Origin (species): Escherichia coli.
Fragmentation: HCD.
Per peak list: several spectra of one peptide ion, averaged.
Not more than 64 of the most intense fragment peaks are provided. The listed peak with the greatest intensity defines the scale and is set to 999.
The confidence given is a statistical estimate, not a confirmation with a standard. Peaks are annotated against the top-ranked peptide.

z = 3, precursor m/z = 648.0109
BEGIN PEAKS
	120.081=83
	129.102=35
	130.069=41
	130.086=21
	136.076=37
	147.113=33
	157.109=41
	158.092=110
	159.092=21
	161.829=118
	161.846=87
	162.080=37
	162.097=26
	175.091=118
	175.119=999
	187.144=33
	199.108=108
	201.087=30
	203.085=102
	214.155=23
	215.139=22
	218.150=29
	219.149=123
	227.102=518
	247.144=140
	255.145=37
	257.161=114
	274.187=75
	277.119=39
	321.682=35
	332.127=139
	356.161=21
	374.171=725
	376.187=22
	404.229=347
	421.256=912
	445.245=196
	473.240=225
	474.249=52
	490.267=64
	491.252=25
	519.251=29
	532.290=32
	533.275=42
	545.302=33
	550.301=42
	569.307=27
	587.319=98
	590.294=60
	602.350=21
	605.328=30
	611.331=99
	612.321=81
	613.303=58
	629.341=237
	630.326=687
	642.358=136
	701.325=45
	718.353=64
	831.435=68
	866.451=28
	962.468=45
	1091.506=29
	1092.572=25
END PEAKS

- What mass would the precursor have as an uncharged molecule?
  Result 1941.011 Da; calc: (m/z − 1.00728) × 3.

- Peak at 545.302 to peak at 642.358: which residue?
  Here the gap is 97.056, a match for proline (P) with its residue mass of 97.053.

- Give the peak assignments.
  175.119 [y1], 545.302 [y5], 642.358 [y6], 321.682 [y6^2], 866.451 [y8], 490.267 [y9^2], 215.139 [b2], 157.109 [y1-H2O], 158.092 [y1-NH3], 473.240 [b8-H2O^2], 187.144 [a2], 120.081 [imm F], 136.076 [imm Y]

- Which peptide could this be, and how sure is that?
  1) LTSTFHYLLSHPAIADR - 99%

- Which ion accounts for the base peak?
  The identity of the m/z 175.119 peak is y1: the last residue (R), charge 1+.

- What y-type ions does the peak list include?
  y1, y5, y6, y8 and y9.

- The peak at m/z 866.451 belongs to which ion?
  That's y8 at m/z 866.451, in other words the last 8 residues (SHPAIADR), charge 1+.